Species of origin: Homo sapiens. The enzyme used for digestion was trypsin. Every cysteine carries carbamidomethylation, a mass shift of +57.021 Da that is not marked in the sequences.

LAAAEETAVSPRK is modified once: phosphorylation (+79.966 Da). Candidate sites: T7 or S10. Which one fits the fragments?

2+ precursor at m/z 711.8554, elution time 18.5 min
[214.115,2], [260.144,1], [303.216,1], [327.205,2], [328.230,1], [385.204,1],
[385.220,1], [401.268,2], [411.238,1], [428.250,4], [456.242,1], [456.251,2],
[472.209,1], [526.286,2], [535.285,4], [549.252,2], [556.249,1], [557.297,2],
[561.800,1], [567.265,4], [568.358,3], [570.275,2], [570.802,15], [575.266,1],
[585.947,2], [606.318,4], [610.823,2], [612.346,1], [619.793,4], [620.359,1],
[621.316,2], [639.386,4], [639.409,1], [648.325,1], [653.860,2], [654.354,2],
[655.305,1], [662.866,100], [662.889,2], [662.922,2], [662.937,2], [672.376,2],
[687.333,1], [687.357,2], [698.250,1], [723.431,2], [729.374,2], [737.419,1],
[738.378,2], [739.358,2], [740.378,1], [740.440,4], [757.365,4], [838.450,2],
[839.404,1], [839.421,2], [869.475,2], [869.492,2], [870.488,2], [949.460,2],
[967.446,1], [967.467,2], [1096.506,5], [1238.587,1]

Modification site S10, peptide LAAAEETAVS[Phospho]PRK. Supporting ion data: y4 at 567.265 and b8 at 757.365. Fit: S10, not T7.

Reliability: 99%
Fragment matches:
303.216	y2
567.265	y4
967.467	y8
1096.506	y9
1238.587	y11
619.793	y11++
655.305	y12++
327.205	b4
456.242	b5
757.365	b8
549.252	y4-H2O
568.358	y5-H3PO4
648.325	y5-H2O
639.386	y6-H3PO4
740.440	y7-H3PO4
869.492	y8-H3PO4
949.460	y8-H2O
535.285	y10-H3PO4++
575.266	y10-H2O++
570.802	y11-H3PO4++
606.318	y12-H3PO4++
739.358	b8-H2O
428.250	a5
729.374	a8
662.866	prec-H3PO4++